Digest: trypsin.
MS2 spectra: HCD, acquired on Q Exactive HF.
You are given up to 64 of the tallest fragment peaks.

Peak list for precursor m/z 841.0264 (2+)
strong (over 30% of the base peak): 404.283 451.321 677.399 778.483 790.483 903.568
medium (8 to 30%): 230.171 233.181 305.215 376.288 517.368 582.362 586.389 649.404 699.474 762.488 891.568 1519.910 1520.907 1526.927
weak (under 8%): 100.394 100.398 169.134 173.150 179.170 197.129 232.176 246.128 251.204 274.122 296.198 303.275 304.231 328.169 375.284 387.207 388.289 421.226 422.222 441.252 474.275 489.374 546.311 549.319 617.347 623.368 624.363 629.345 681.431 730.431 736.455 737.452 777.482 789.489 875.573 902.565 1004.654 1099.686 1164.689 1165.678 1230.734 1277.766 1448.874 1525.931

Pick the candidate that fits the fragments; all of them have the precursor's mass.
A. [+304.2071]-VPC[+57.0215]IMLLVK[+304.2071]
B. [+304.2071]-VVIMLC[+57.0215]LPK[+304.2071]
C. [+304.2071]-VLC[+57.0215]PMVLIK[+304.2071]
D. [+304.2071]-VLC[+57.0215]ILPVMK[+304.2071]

[+304.2071]-VLC[+57.0215]ILPVMK[+304.2071], choice D. For the b and y ions, the match counts are 4 for A, 4 for B, 8 for C and 15 for D.

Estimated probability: 99%
Peak labels:
int. PV-CO: 169.134
int. PV: 197.129
int. LC[+57.0215]-CO: 246.128
int. LC[+57.0215]: 274.122
intact tag: 305.215
int. PVM: 328.169
a1: 376.288
int. LC[+57.0215]I: 387.207
b1: 404.283
int. LPVM: 441.252
y1: 451.321
a2: 489.374
b2: 517.368
y2: 582.362
a3: 649.404
b3: 677.399
y3: 681.431
a4: 762.488
y4: 778.483
b4: 790.483
a5: 875.573
y5: 891.568
b5: 903.568
y6: 1004.654
b7: 1099.686
y7: 1164.689
b8: 1230.734
y8: 1277.766